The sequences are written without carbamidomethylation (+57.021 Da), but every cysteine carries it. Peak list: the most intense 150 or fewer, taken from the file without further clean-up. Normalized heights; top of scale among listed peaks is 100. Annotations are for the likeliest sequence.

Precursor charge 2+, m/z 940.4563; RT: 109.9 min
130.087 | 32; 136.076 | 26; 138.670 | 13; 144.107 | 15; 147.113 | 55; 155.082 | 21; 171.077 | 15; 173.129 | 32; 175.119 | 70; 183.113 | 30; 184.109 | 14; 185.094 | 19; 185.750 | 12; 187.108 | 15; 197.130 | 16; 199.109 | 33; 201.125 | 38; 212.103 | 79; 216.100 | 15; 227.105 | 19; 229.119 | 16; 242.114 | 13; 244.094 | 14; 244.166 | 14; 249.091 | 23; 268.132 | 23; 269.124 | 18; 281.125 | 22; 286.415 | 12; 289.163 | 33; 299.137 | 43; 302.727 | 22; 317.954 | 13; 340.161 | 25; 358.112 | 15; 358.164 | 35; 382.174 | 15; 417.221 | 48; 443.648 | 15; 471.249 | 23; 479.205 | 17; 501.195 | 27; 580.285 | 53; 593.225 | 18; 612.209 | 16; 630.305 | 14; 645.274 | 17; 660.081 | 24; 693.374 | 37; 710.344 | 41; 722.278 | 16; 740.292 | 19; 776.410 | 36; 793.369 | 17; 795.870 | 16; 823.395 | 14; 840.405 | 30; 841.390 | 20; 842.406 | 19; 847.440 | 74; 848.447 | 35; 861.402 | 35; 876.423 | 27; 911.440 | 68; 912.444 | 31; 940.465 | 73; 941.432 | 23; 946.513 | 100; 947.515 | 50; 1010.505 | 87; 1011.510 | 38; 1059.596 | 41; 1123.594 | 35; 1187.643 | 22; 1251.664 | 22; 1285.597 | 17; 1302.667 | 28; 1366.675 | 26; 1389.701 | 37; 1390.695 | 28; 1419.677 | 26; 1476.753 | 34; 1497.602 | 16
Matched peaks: y1 +R at 175.119, y2 +N at 289.163, y3 +Q at 417.221, y4 +Y at 580.285, y5 +L at 693.374, y6 +M(ox) at 840.405, y7 +A at 911.440, y8 +V at 1010.505, y9 +I at 1123.594, y10 +Q at 1251.664, y11 +D at 1366.675, y15++ at 876.423, b4 at 340.161, y6-CH4SO at 776.410, y7-CH4SO at 847.440, y8-CH4SO at 946.513, y9-CH4SO at 1059.596, y13-CH4SO at 1476.753, b8-NH3 at 740.292, GPN internal at 269.124, PNS-H2O internal at 281.125, PNS internal at 299.137, PNSSD internal at 501.195, imm(Y) at 136.076, y7-CH4SO M+1 at 848.447, y7 M+1 at 912.444, y8-CH4SO M+1 at 947.515, y8 M+1 at 1011.510
Proposed sequence: AGPNSSDQIVAM(ox)LYQNR
Certainty: very high, 99%
PTMs: oxidation on M12
Formula: C78H126N24O28S
Monoisotopic mass: 1878.8894 Da
Matched intensity: 47%
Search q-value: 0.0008
From protein: Mitochondrial import receptor subunit tomm-70 (tomm-70, Q02335)
Position in protein: 74-90
Measured neutral mass: 1878.898 Da
Order taken from the database: A1-G2, P3-N4

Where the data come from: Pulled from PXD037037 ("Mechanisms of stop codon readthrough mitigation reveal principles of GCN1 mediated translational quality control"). Species in the dataset: Caenorhabditis elegans and Homo sapiens. Proteins were cut into peptides with trypsin. Instrument: Q Exactive HF, HCD.